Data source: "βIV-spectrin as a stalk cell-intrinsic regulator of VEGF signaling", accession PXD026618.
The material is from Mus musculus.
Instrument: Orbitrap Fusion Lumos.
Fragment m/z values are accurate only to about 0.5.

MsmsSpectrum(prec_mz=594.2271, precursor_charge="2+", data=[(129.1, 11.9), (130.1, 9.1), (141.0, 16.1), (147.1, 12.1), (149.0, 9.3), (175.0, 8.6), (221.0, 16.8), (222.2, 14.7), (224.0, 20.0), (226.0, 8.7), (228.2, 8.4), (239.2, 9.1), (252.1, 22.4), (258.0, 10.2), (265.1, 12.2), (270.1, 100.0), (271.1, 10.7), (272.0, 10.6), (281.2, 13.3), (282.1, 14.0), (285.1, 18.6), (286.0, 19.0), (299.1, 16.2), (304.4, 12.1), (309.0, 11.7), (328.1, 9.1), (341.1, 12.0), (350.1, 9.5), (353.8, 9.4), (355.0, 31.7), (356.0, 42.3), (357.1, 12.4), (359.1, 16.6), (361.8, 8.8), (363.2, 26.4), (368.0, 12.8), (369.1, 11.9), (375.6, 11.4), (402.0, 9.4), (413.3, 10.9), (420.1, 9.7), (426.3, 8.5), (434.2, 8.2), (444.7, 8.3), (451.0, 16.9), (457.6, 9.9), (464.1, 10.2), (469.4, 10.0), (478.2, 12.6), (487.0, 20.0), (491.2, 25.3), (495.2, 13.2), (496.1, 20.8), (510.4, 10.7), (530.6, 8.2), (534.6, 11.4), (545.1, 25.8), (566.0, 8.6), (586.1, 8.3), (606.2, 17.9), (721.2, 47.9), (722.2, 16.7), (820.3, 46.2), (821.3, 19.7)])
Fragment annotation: 270.1: b3-H3PO4 | 721.2: y7 | 820.3: y8 | 363.2: y3 | 491.2: y5 | 821.3: y8 iso1 | 606.2: y6 | 221.0: b2-H2O | 722.2: y7 iso1 | 141.0: b2-H3PO4 | 368.0: b3 | 147.1: y1 | 129.1: y1-H2O | 258.0: y2-H2O | 350.1: b3-H2O | 434.2: y4
ID: S[Phospho]AEVDDGASEK
Conf.: confident
Other candidates: n/a
Formula: C43H71N12O25P | Mass error: +0.5 ppm | Intensity explained: 38% | Bonds covered: 7 of 10 | Species: Mus musculus | Precursor neutral mass: 1186.440 Da | Order not shown by the fragments: S1-E3, S9-E10